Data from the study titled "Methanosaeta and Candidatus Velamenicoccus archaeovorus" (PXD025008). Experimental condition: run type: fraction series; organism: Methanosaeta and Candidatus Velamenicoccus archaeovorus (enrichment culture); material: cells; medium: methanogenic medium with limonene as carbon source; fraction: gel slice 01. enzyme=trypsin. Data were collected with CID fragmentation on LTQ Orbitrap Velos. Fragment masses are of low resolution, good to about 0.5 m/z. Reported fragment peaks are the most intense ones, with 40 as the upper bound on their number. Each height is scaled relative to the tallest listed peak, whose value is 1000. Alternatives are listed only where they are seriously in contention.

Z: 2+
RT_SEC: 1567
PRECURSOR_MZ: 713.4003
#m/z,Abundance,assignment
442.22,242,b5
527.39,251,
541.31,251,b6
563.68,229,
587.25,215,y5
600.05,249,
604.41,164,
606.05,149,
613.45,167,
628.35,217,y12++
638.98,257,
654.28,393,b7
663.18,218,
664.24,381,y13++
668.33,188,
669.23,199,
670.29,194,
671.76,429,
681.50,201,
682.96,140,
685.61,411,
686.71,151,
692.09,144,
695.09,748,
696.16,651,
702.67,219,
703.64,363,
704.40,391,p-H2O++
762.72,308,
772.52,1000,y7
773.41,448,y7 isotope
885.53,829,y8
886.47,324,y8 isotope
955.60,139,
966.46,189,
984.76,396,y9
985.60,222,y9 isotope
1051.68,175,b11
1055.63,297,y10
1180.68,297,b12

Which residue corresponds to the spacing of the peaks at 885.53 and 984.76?
Difference 99.23, in line with valine (V) (residue mass 99.07).

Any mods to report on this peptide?
No, nothing to report.

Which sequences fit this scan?
VAEAAVIGKPDEVK (99%)

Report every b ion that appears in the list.
b5, b6, b7, b11 and b12.